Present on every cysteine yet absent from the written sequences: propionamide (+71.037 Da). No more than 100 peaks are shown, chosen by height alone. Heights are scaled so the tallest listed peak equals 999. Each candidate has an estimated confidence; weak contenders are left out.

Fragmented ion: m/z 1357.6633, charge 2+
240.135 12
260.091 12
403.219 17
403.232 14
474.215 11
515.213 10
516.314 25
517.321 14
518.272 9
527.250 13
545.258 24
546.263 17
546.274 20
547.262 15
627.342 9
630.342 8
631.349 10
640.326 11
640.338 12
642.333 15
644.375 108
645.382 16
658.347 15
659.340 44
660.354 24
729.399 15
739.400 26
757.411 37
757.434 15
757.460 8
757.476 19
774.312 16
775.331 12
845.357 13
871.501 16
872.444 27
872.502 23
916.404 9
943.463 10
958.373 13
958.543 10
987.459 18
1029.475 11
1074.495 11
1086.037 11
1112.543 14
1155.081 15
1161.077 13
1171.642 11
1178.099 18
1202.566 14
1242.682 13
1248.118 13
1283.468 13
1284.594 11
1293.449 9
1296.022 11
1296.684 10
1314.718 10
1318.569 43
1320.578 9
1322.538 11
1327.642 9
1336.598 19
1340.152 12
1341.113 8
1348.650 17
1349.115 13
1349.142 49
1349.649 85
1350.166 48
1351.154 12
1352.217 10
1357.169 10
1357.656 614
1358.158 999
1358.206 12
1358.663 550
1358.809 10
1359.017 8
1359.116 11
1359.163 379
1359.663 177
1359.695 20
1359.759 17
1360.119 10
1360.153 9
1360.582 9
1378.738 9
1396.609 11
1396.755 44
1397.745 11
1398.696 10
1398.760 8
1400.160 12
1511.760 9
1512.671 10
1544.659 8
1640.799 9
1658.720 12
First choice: SN[Deamidated]GTIALVDDSEDPGANVSNIQLQQK
Certainty: 0.95
Modified residues: deamidation on N2; Formula: C112H184N32O46; Theoretical neutral mass: 2713.3042 Da; Mass error: +2.9 ppm; Bonds covered: 18 of 25; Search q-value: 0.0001; Species: Homo sapiens; Precursor neutral mass: 2713.312 Da
Fragment ions:
403.23 → y3 +QQK
516.31 → y4 +L
644.38 → y5 +Q
757.46 → y6 +I
871.50 → y7 +N
958.54 → y8 +S
1171.64 → y10 +NV
1242.68 → y11 +A
1396.76 → y13 +PG
1511.76 → y14 +D
260.09 → b3 +SN[Deamidated]G
474.22 → b5 +TI
545.26 → b6 +A
658.35 → b7 +L
757.41 → b8 +V
872.44 → b9 +D
987.46 → b10 +D
1074.50 → b11 +S
1318.57 → b13 +ED
627.34 → y5-NH3
1378.74 → y13-H2O
1112.54 → y21-NH3²⁺
1248.12 → y24-NH3²⁺
527.25 → b6-H2O
640.33 → b7-H2O
739.40 → b8-H2O
1348.65 → parent-H2O²⁺
1349.14 → parent-NH3²⁺
1357.66 → parent²⁺
517.32 → y4 M+1
546.26 → b6 M+1
645.38 → y5 M+1
1349.65 → parent-NH3²⁺ M+1
1358.16 → parent²⁺ M+1
1358.66 → parent²⁺ M+2

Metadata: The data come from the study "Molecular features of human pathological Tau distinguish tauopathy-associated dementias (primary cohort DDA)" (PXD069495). The sample comes from Homo sapiens. Recorded for this sample: material: cerebral cortex; clinical group: chronic traumatic encephalopathy; extract: sarkosyl-insoluble fraction. Proteolysis was carried out with trypsin. Analysis was carried out on timsTOF Pro.